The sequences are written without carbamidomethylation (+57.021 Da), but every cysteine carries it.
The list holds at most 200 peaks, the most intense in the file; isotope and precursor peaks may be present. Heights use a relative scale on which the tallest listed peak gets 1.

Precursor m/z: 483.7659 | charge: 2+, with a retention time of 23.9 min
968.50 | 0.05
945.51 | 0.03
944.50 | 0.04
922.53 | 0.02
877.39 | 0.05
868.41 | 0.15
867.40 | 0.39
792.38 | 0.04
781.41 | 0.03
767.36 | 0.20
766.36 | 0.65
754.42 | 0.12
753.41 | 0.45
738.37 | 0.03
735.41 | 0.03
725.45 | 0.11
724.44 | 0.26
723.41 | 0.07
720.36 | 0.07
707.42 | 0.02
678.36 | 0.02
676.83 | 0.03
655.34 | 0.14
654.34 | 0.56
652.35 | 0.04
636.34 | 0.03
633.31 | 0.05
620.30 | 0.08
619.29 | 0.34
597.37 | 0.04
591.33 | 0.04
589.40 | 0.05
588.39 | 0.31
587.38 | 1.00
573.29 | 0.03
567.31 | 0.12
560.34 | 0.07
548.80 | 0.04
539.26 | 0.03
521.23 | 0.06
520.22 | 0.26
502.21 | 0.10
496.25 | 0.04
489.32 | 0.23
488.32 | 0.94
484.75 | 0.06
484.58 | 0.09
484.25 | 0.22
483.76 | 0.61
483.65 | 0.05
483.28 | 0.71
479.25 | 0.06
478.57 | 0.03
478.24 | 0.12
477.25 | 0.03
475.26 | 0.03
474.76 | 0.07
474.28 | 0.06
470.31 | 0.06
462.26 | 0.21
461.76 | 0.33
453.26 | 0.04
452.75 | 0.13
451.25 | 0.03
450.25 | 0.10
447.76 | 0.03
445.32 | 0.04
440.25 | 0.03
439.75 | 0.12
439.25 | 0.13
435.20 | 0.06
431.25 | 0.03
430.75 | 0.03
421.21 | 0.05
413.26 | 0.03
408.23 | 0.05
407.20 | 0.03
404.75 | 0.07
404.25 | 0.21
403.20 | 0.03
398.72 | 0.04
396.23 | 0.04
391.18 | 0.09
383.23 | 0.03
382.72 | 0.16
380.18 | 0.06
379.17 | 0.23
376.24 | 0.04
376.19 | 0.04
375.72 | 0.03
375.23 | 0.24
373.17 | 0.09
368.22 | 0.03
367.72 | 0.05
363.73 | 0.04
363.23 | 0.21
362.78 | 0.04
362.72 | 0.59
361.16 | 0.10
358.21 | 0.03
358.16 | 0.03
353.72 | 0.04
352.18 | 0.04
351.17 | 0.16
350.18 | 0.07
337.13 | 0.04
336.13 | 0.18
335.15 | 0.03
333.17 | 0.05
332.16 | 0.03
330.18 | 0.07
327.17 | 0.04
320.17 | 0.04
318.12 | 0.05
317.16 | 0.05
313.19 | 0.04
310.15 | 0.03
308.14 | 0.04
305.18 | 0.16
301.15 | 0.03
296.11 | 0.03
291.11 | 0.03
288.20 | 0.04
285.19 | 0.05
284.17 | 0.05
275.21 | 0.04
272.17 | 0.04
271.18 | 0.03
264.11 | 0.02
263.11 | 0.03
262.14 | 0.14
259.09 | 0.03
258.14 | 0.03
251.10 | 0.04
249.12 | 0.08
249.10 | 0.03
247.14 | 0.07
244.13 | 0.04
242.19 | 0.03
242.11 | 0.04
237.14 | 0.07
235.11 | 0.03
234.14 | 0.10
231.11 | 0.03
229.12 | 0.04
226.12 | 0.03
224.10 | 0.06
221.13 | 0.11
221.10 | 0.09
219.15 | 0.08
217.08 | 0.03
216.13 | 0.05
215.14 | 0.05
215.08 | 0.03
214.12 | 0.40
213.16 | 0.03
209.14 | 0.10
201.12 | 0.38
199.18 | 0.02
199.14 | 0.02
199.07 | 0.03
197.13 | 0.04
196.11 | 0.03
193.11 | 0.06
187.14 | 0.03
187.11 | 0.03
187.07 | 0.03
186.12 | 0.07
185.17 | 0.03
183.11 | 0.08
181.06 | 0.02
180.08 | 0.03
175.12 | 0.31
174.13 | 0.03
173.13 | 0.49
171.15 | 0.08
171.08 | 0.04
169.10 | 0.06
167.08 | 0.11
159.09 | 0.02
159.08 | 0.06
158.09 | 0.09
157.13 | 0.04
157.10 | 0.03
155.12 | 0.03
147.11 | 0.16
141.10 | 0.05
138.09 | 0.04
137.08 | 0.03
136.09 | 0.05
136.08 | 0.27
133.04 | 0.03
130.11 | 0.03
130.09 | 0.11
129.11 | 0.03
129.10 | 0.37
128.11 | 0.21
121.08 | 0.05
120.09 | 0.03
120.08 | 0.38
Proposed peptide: GGVVSYVASK - 0.99
Calculated mass: 965.5182 Da
Precursor error: -1.0 ppm
Intensity explained: 17%
Bond coverage: 7 of 9
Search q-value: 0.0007
Protein: Transducer of Cdc42-dependent actin assembly protein 2 homolog (toca-2, Q9XUS7)
Residues: 99-108
Protein's organism: Caenorhabditis elegans
Residues whose order the peaks leave open: G1-V3
Fragment matches: y1-H2O = 129.10 | y1-NH3 = 130.09 | y1-H2O 13C = 130.11 | imm. Y = 136.08 | imm. Y 13C = 137.08 | y1 = 147.11 | a3 = 186.12 | b3-H2O = 196.11 | b3 = 214.12 | y2-H2O = 216.13 | y2 = 234.14 | a4 = 285.19 | y3 = 305.18 | b4 = 313.19 | y4 = 404.25 | prec-H2O++ = 474.76 | prec-H2O++ 13C = 475.26 | y5 = 567.31 | y6-H2O = 636.34 | y6 = 654.34 | y6 13C = 655.34 | y7-H2O = 735.41 | y7 = 753.41 | y7 13C = 754.42

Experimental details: In terms of species, the sample is from Caenorhabditis elegans. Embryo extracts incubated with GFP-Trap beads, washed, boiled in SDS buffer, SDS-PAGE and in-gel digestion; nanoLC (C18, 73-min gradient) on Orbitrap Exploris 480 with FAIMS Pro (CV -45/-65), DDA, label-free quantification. The sample: material: embryos; treatment: heat stress (26 °C); extract: GFP-Trap immunoprecipitation. The sample was digested using trypsin. Spectra were recorded on Orbitrap Exploris 480 using HCD fragmentation.